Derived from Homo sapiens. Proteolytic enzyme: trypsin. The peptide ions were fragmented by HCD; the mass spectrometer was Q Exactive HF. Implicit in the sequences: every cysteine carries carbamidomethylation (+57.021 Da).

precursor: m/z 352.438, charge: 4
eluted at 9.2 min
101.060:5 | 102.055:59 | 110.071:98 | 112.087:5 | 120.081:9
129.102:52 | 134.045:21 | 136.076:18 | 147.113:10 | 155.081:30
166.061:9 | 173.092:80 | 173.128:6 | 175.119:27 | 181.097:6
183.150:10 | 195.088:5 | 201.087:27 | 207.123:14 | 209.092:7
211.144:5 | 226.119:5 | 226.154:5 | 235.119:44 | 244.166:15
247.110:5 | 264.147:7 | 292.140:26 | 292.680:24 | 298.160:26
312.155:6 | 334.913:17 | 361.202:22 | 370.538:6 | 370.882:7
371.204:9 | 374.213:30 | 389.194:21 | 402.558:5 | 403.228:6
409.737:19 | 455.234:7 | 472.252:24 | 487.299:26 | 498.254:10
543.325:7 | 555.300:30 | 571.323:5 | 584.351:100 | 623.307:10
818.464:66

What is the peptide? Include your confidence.
AEPPGHPHPLAQR [99%]

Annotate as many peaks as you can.
102.055 Imm-E; 110.071 Imm-H; 112.087 Imm-R-NH3; 155.081 internal PG; 173.092 a2; 175.119 y1; 183.150 internal PL-CO; 195.088 internal GH; 201.087 b2; 207.123 internal HP-CO; 211.144 internal PL; 235.119 internal HP; 292.140 internal PGH; 292.680 y5++; 370.538 y10+++; 374.213 y3; 389.194 internal PPGH; 409.737 y7++; 487.299 y4; 555.300 y10++; 584.351 y5; 623.307 internal PPGHPH; 818.464 y7

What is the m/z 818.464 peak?
The signal at m/z 818.464 is annotated y7: the last 7 residues (PHPLAQR), charge 1+.